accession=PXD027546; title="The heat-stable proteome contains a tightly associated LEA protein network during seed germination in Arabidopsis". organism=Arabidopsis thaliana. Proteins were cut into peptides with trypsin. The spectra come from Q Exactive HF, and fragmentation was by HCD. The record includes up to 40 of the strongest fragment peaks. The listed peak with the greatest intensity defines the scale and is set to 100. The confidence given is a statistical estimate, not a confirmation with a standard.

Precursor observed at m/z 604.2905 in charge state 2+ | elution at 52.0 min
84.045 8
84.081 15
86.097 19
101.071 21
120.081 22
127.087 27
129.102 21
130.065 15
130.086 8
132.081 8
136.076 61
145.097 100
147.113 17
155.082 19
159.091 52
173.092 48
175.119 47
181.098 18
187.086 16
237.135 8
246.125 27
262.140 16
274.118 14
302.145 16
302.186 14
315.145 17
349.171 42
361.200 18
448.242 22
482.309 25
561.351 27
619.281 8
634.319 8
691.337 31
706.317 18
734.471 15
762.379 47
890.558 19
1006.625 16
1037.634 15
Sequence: TASWAGWVSDK
P(correct): 0.99
PTMs: none
Molecular formula: C55H78N14O17
Calculated mass: 1206.5669 Da
Mass error: -0.4 ppm
Backbone bonds with an ion: 8 of 10
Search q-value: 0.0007
Neutral mass: 1206.566 Da
Ions assigned:
a2 145.10
Imm-W 159.09
b2 173.09
y7 762.38
y3 349.17
y6 691.34
internal-SW-CO 246.13
y4 448.24
y1-H2O 129.10
b2-H2O 155.08
internal-WAG 315.15
y1 147.11
y2 262.14
Imm-K-NH3 84.08
internal-SW 274.12
y5 634.32
y1-NH3 130.09